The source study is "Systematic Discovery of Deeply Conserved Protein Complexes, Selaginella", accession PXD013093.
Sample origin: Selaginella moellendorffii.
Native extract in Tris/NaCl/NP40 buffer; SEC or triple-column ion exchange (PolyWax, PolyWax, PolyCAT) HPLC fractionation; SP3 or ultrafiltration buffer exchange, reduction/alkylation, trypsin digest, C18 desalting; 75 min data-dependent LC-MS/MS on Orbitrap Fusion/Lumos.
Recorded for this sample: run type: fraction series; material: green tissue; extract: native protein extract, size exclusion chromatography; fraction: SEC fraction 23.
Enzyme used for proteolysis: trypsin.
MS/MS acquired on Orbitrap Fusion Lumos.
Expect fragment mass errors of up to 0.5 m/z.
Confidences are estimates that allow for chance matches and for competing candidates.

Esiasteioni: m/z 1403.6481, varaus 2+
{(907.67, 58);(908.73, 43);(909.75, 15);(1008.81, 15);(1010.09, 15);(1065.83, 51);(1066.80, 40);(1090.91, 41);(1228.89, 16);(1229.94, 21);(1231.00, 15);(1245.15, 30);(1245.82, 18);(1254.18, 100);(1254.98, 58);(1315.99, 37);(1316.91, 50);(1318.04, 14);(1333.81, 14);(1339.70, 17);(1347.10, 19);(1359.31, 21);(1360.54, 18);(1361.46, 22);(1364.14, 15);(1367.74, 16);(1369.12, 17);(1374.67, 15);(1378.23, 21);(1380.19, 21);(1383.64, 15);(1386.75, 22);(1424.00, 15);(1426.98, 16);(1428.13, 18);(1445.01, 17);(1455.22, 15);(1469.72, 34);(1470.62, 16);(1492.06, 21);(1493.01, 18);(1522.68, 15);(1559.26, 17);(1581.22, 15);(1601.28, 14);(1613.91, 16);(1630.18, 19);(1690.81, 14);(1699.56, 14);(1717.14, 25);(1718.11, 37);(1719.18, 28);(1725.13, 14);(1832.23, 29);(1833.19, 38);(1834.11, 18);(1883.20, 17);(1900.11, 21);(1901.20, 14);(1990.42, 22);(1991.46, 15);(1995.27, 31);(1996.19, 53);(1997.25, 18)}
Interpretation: WNPDSIVYDSWQSYGTPSYWVQK (prob. 90%)
Modified residues: none
Formula: C132H176N30O39
Calculated monoisotopic mass: 2805.2711 Da
Explained intensity: 34%
Measured neutral mass: 2805.282 Da
Order not shown by the fragments: W1-V7, W11-Q12, P17-K23
Interpreted peaks:
907.67 → y7
1008.81 → y8
1065.83 → y9
1228.89 → y10
1315.99 → y11
1630.18 → y13
1717.14 → y14
1832.23 → y15
1995.27 → y16
1090.91 → b9
1492.06 → b12
1900.11 → b16
1426.98 → y12-17
1725.13 → b14-17
1883.20 → b16-17
1066.80 → y9 13C
1428.13 → y12-17 13C
1493.01 → b12 13C
1833.19 → y15 13C
1901.20 → b16 13C